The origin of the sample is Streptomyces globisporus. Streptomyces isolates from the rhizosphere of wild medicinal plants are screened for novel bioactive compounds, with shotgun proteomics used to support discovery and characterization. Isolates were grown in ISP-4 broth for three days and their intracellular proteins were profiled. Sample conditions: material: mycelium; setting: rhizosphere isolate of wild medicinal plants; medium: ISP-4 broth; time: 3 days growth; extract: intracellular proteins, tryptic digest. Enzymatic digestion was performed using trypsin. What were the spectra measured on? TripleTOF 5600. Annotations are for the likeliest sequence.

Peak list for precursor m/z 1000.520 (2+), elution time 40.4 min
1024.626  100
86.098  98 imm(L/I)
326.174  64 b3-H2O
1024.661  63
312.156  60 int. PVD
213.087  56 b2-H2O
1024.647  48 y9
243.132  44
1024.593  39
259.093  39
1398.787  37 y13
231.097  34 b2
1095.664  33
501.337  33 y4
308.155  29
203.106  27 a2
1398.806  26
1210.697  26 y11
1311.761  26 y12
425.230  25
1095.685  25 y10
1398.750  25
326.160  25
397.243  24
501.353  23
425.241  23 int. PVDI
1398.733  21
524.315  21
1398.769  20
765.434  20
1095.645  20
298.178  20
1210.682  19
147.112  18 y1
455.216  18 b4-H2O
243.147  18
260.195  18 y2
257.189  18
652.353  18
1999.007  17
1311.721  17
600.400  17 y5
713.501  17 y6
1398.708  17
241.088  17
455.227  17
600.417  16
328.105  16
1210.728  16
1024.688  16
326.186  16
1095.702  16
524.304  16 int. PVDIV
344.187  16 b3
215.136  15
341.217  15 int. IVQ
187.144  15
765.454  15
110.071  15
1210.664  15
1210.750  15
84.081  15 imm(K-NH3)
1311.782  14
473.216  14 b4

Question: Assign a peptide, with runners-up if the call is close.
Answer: ETIEESTDAPVDIVQILK [almost certain, 99%]

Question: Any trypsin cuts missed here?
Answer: No missed cleavages.

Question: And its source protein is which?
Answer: Inositol-1-phosphate synthase (EC) (SGL43_03922, A0ABM9GZX2), residues 106 to 123.

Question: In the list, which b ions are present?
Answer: b2, b3 and b4.

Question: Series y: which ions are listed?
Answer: y1, y2, y4, y5, y6, y9, y10, y11, y12 and y13.